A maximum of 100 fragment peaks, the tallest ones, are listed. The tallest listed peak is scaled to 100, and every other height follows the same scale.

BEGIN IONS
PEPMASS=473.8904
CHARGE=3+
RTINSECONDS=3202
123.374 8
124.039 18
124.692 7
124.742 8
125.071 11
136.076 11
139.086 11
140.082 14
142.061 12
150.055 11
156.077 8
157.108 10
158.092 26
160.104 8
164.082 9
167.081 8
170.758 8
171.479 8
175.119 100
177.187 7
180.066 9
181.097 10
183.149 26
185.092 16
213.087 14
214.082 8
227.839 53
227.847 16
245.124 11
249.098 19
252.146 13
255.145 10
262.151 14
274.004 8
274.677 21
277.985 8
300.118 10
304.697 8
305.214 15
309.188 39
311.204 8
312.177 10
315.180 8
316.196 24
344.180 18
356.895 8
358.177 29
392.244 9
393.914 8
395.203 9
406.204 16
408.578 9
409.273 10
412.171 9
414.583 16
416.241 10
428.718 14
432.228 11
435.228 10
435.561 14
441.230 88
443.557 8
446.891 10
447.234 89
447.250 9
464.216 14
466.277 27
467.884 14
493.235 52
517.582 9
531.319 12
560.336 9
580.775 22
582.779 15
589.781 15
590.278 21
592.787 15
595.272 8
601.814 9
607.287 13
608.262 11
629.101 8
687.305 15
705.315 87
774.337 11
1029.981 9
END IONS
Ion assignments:
175.119	y1
262.151	y2
406.204	y4
493.235	y5
608.262	y6
705.315	y7
392.244	b1
274.677	b2^2
358.177	b3^2
464.216	b5^2
157.108	y1-18
158.092	y1-17
245.124	y2-17
687.305	y7-18
774.337	y8-98
531.319	b2-17
309.188	b3-98^2
441.230	precursor-98^3
467.884	precursor-18^3
300.118	PDS internal
305.214	tag ion
Peptide candidates:
* (+304.21)-SRS(+79.97)PDSSGSR 0.99
Molecular formula: C46[13C]7H92N17[15N]2O24P | Precursor error: +1.3 ppm | Share of listed intensity explained: 41% | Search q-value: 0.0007 | From protein: Apoptotic chromatin condensation inducer in the nucleus (ACIN1, Q9UKV3)

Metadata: The sample comes from Homo sapiens. Conditions of this sample: method: TMTpro 18-plex, Orbitrap HCD MS2. The proteins were cleaved with trypsin. The technique used to fragment the peptides was HCD.